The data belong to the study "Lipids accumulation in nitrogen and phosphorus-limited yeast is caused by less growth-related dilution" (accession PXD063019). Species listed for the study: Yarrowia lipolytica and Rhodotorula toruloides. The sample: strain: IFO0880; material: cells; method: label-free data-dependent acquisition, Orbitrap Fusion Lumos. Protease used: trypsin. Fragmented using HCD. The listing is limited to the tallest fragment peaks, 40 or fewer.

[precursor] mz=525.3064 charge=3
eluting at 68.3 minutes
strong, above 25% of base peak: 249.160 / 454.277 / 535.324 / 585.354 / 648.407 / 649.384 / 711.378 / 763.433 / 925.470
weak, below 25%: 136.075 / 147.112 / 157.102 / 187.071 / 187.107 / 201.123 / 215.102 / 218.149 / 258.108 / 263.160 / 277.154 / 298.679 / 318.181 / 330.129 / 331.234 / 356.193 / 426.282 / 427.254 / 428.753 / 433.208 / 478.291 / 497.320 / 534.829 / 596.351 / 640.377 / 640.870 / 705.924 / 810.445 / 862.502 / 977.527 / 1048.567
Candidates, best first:
1) YLQTLVSLPLRDR (secure, 99%)
Molecular formula: C71H120N20O20
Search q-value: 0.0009
Observed mass: 1572.897 Da
Matched peaks: immonium Y 136.075 | a2 249.160 | b2 277.154 | y7++ 428.753 | y8++ 478.291 | y9++ 534.829 | y10++ 585.354 | y11-H2O++ 640.377 | y11-NH3++ 640.870 | y11++ 649.384 | y12++ 705.924
Probable co-eluting peptide: RSPIAADVDLGFIAK, 3+, precursor 524.96. Ions: y1 147.112 | y2 218.149 | y3 331.234 | b4 454.277 | y5 535.324 | b6 596.351 | y6 648.407 | b7 711.378 | y7 763.433 | b8 810.445 | y8 862.502 | b9 925.470 | y9 977.527 | y10 1048.567